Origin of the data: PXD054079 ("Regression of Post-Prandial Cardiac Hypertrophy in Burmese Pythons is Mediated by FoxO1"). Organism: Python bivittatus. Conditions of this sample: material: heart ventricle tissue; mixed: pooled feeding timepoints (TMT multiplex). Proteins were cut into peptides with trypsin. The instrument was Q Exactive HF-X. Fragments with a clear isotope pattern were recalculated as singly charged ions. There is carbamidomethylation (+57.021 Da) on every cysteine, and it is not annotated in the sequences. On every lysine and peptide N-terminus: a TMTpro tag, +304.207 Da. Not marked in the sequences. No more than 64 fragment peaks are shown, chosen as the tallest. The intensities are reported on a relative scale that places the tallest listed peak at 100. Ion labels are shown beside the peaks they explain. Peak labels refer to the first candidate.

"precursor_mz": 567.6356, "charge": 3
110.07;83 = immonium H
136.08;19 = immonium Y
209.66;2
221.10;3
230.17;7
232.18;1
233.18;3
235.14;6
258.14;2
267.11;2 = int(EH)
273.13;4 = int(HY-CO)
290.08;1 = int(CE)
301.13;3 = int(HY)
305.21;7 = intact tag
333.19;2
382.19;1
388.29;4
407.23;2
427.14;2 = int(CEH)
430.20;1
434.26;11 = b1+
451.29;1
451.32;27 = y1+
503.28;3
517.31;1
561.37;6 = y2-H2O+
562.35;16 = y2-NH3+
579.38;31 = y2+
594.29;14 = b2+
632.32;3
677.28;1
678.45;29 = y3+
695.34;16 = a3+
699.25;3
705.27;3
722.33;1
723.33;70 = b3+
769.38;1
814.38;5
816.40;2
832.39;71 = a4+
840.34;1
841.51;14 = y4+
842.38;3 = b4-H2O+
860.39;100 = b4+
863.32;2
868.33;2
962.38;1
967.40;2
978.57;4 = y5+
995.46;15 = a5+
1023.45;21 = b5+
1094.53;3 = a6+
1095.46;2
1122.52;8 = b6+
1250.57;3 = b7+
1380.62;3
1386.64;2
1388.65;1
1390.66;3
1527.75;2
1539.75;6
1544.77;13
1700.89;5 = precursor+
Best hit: ECEHYVQK [secure]
Modified residues: only the fixed ones; Mass error: +0.0 ppm; Backbone bonds with an ion: 7 of 7; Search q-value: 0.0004; From protein: cAMP-dependent protein kinase type I-alpha regulatory subunit (PRKAR1A, A0A9F2KTU5); Location: 17-24; Observed mass: 1699.885 Da; Order taken from the database: none